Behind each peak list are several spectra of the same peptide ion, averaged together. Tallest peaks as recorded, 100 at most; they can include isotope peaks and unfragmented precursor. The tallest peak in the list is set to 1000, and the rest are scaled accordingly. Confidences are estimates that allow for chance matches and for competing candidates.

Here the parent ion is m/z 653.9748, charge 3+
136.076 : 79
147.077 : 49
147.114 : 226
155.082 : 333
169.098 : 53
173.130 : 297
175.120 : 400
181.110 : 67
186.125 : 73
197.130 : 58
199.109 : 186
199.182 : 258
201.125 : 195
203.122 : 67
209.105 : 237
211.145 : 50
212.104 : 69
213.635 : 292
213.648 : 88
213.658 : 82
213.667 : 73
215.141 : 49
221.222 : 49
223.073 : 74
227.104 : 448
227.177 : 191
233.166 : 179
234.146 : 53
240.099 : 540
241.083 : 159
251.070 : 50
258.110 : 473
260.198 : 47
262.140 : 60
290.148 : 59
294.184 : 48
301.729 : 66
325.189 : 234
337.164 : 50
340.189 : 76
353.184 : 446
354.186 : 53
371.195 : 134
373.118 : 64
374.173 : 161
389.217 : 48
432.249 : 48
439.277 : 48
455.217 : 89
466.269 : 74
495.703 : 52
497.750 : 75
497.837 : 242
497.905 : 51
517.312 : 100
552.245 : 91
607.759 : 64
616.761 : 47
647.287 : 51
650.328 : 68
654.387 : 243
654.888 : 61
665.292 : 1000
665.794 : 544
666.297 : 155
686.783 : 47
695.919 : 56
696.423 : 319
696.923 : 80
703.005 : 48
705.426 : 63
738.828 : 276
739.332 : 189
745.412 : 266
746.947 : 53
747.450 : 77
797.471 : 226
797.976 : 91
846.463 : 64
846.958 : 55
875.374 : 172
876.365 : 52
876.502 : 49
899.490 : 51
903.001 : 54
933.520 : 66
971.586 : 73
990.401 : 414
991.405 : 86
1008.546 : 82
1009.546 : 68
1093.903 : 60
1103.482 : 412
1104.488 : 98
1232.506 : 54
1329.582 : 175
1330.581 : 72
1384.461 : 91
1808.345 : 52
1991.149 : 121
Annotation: y1 = 175.12, y2 = 290.15, y3 = 389.22, y4 = 517.31, y6 = 875.37, y7 = 990.40, y7^2 = 495.70, y8 = 1103.48, y8^2 = 552.25, y9^2 = 616.76, y10 = 1329.58, y10^2 = 665.29, y11^2 = 738.83, b2 = 258.11, b3 = 371.20, y9-18^2 = 607.76, b2-18 = 240.10, b2-17 = 241.08, b3-18 = 353.18, b4-18 = 466.27, internal PE-28 = 199.11, internal II-28 = 199.18, internal PE = 227.10, internal II = 227.18, internal PEI = 340.19, internal FPE = 374.17, internal PEID = 455.22, immonium Y = 136.08, b3-18 iso1 = 354.19, y10^2 iso1 = 665.79, y10^2 iso2 = 666.30, y11^2 iso1 = 739.33, y6 iso1 = 876.37, y7 iso1 = 991.41, y8 iso1 = 1104.49, y10 iso1 = 1330.58
Match: EQIIFPEIDY(+79.97)DKVDR
Estimated probability: 0.99
Modified residues: phosphorylation on Y10 | Bond coverage: 12 of 14 | Source protein: Large ribosomal subunit protein uL5 (rplE, P62399) | Position in protein: 134-148 | Taxon: Escherichia coli

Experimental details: Biological source: Escherichia coli. Fragment ions were generated by HCD.